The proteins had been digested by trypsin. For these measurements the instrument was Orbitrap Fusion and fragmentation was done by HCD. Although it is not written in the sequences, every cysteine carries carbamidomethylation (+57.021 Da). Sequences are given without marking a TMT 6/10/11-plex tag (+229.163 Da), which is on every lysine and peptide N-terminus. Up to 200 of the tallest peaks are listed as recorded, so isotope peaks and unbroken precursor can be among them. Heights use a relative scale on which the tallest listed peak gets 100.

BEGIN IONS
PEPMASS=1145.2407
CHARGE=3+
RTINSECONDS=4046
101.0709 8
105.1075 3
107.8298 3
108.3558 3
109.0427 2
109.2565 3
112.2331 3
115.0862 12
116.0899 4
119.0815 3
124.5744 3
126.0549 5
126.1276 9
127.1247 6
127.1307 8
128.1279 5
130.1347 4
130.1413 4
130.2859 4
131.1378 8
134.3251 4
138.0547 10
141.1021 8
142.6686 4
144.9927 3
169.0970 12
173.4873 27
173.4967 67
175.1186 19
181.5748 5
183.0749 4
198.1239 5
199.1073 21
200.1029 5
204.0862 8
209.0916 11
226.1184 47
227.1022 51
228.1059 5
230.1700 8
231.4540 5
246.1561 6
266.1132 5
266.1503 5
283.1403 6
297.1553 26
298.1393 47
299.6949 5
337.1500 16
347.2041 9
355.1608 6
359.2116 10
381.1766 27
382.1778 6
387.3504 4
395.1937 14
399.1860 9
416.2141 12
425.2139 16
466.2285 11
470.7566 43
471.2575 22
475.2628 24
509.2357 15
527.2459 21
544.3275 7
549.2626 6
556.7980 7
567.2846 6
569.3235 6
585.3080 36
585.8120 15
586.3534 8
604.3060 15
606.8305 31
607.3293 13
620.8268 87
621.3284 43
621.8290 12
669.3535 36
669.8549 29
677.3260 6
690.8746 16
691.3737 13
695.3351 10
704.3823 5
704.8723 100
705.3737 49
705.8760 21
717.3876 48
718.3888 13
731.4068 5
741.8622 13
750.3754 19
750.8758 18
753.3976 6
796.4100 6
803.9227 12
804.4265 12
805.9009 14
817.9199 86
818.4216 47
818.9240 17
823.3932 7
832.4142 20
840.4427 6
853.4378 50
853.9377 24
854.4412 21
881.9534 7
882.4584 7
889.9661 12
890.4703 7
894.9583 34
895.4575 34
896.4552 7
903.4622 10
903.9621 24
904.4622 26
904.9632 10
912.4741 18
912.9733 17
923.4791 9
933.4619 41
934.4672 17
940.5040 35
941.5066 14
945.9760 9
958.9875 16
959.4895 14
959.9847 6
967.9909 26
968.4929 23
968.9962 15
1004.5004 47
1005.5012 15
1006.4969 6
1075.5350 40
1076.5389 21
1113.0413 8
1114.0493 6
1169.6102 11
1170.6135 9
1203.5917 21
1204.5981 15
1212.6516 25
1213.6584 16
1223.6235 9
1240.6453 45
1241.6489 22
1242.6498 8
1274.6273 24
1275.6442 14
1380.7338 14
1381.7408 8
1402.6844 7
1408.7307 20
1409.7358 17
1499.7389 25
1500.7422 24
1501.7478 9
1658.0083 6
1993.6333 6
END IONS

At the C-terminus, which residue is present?
The residue is arginine (R).

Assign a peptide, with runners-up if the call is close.
EARPAADTAGAPAPEATQPQAQAATDLEQTAR (confidence 99%)

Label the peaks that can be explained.
101.0709 -> imm(Q), 126.1276 -> reporter ion, 127.1247 -> reporter ion, 127.1307 -> reporter ion, 128.1279 -> reporter ion, 130.1347 -> reporter ion, 130.1413 -> reporter ion, 131.1378 -> reporter ion, 141.1021 -> internal-PA-CO, 169.0970 -> internal-PA, 175.1186 -> y1, 198.1239 -> internal-QP-CO, 199.1073 -> internal-PE-CO, 200.1029 -> internal-QA, 209.0916 -> internal-PE-H2O, 226.1184 -> internal-QP, 227.1022 -> internal-PE, 228.1059 -> internal-PE isotope, 230.1700 -> whole tag, 246.1561 -> y2, 266.1503 -> internal-PAP, 297.1553 -> internal-PQA, 298.1393 -> internal-APE, 347.2041 -> y3, 355.1608 -> internal-PAAD, 359.2116 -> b1, 395.1937 -> internal-PAPE, 399.1860 -> internal-PEAT, 425.2139 -> internal-QPQA, 466.2285 -> internal-PAPEA, 470.7566 -> b7^2+, 471.2575 -> b7^2+ isotope, 475.2628 -> y4, 527.2459 -> internal-PEATQ, 556.7980 -> b9^2+, 567.2846 -> internal-PQAQAA, 569.3235 -> b3-NH3, 585.3080 -> b10^2+, 585.8120 -> b10^2+ isotope, 586.3534 -> b3, 604.3060 -> y5, 620.8268 -> b11^2+, 621.3284 -> b11^2+ isotope, 621.8290 -> b11^2+ 2nd isotope, 669.3535 -> b12^2+, 669.8549 -> b12^2+ isotope, 704.8723 -> b13^2+, 705.3737 -> b13^2+ isotope, 705.8760 -> b13^2+ 2nd isotope, 717.3876 -> y6, 718.3888 -> y6 isotope, 741.8622 -> y14-NH3^2+, 750.3754 -> y14^2+, 750.8758 -> y14^2+ isotope, 753.3976 -> b14^2+, 817.9199 -> b15^2+, 818.4216 -> b15^2+ isotope, 818.9240 -> b15^2+ 2nd isotope, 832.4142 -> y7, 853.4378 -> b16^2+, 853.9377 -> b16^2+ isotope, 854.4412 -> b16^2+ 2nd isotope, 894.9583 -> b17-H2O^2+, 895.4575 -> b17-H2O^2+ isotope, 903.9621 -> b17^2+, 904.4622 -> b17^2+ isotope, 904.9632 -> b17^2+ 2nd isotope, 923.4791 -> b7-NH3, 933.4619 -> y8, 934.4672 -> y8 isotope, 940.5040 -> b7, 941.5066 -> b7 isotope, 958.9875 -> b18-H2O^2+, 959.4895 -> b18-H2O^2+ isotope, 959.9847 -> b18-H2O^2+ 2nd isotope, 967.9909 -> b18^2+, 968.4929 -> b18^2+ isotope, 968.9962 -> b18^2+ 2nd isotope, 1004.5004 -> y9, 1005.5012 -> y9 isotope, 1006.4969 -> y9 2nd isotope, 1075.5350 -> y10, 1076.5389 -> y10 isotope, 1169.6102 -> b10, 1170.6135 -> b10 isotope, 1203.5917 -> y11, 1204.5981 -> y11 isotope, 1212.6516 -> a11, 1213.6584 -> a11 isotope, 1223.6235 -> b11-NH3, 1240.6453 -> b11, 1241.6489 -> b11 isotope, 1242.6498 -> b11 2nd isotope, 1274.6273 -> y12, 1380.7338 -> a13, 1381.7408 -> a13 isotope, 1402.6844 -> y13, 1408.7307 -> b13, 1409.7358 -> b13 isotope, 1499.7389 -> y14, 1500.7422 -> y14 isotope, 1501.7478 -> y14 2nd isotope